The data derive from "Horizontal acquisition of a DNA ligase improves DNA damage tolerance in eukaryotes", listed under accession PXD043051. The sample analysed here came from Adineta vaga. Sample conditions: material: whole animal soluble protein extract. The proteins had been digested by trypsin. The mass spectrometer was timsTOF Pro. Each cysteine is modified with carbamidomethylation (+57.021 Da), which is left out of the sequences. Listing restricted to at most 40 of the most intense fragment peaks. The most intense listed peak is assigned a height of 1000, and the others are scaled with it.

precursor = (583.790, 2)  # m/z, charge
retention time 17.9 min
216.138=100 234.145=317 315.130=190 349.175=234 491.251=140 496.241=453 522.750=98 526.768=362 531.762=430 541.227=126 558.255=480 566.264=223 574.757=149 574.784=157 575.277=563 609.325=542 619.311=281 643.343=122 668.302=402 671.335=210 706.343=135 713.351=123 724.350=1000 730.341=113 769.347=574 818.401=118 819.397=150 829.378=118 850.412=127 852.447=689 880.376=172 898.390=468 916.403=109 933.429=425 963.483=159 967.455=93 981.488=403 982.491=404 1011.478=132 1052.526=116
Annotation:
* 724.350 = y6
* 852.447 = y7
* 575.277 = parent-NH3++
* 609.325 = y5
* 558.255 = b5
* 496.241 = y4
* 933.429 = b8
* 982.491 = y8 isotope
* 981.488 = y8
* 526.768 = y9++
* 234.145 = y2
* 349.175 = y3
* 671.335 = b6
* 315.130 = b3
* 963.483 = y8-H2O
* 574.784 = parent-H2O++
* 491.251 = y8++
* 706.343 = y6-H2O
* 541.227 = b5-NH3
* 643.343 = a6
* 818.401 = b7
* 1052.526 = y9
* 916.403 = b8-NH3
* 216.138 = y2-H2O
Assignment: NAEKDIFDSK, 99%
Modifications: none
Calculated monoisotopic mass: 1165.5615 Da
Matched intensity: 67%
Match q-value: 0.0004
Neutral mass: 1165.565 Da
Order not fixed by the main ion series: S9-K10